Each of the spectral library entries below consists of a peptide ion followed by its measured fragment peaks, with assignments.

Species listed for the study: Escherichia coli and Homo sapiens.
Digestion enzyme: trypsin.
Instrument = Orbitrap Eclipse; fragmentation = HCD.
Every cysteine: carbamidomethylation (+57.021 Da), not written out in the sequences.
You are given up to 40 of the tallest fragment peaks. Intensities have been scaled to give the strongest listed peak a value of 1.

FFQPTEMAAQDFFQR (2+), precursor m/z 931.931
120.081 -- 0.35 immonium F, 129.102 -- 0.08,
140.107 -- 0.15, 175.119 -- 0.17 y1,
181.551 -- 0.08, 199.108 -- 0.07 internal PT,
227.102 -- 0.06, 232.140 -- 0.25,
267.149 -- 0.44 a2, 276.134 -- 0.11 internal FQ,
295.144 -- 0.21 b2, 310.140 -- 0.09 internal PTE-H2O,
328.150 -- 0.08 internal PTE, 331.143 -- 0.08,
347.167 -- 0.08, 423.202 -- 0.16 b3,
439.182 -- 0.07, 450.246 -- 0.06 y3,
478.208 -- 0.06, 597.314 -- 0.24 y4,
708.297 -- 0.14, 712.340 -- 0.11 y5,
720.832 -- 0.07 y12 2+, 721.334 -- 0.09 y12 2+ iso1,
775.856 -- 0.16 y13-H2O 2+, 807.366 -- 0.13,
817.441 -- 0.10, 840.399 -- 0.13 y6,
878.402 -- 0.17, 911.436 -- 0.26 y7,
982.473 -- 0.30 y8, 1089.567 -- 0.06,
1113.513 -- 0.22 y9, 1203.607 -- 0.06,
1242.555 -- 0.13 y10, 1290.642 -- 0.18,
1343.602 -- 0.12 y11, 1403.724 -- 0.06,
1423.641 -- 0.08 y12-NH3, 1440.655 -- 1.00 y12
Confidence in the match: almost certain, 99%